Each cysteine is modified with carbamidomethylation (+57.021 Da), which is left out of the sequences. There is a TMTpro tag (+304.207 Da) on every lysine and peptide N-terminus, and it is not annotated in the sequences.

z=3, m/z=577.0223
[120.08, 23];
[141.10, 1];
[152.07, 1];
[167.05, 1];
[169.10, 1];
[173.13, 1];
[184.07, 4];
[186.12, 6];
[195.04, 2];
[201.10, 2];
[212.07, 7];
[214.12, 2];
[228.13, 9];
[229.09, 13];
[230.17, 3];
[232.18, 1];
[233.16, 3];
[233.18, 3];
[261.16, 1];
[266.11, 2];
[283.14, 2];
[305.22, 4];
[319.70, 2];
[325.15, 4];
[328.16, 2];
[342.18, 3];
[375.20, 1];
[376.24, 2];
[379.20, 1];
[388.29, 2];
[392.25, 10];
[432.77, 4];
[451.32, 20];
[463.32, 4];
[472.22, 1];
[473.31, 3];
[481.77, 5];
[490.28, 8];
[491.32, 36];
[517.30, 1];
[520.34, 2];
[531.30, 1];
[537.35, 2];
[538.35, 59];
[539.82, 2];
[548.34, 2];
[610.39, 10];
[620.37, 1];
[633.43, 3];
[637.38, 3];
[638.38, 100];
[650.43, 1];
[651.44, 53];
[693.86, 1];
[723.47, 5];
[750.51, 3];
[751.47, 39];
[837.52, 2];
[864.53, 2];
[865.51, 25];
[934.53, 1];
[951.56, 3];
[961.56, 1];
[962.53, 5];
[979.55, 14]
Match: SVFINNVLSK
Match probability: 99%
Elemental formula: C67[13C]14H135N15[15N]4O21; Calculated monoisotopic mass: 1728.0431 Da; Source protein: Protein ELYS (AHCTF1, Q8WYP5); Measured neutral mass: 1728.045 Da
Matched peaks: 638.38 [b3], 538.35 [y2], 651.44 [y3], 751.47 [b4], 491.32 [b2], 865.51 [b5], 120.08 [immonium F], 451.32 [y1], 979.55 [b6], 229.09 [int NN], 392.25 [b1], 610.39 [a3], 228.13 [int IN], 186.12 [int NV-CO], 962.53 [b6-NH3], 723.47 [a4], 463.32 [a2], 305.22 [tag ion], 473.31 [b2-H2O], 750.51 [y4], 233.16 [int FI-CO], 633.43 [y3-H2O], 951.56 [a6], 342.18 [int INN], 328.16 [int NNV], 201.10 [int NN-CO], 837.52 [a5], 520.34 [y2-H2O], 214.12 [int NV], 375.20 [int FIN], 261.16 [int FI], 620.37 [b3-H2O]

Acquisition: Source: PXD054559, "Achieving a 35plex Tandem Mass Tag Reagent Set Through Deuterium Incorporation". Taxon: Homo sapiens. The sample: material: cells. Cleavage enzyme: trypsin. Peptide fragmentation: HCD.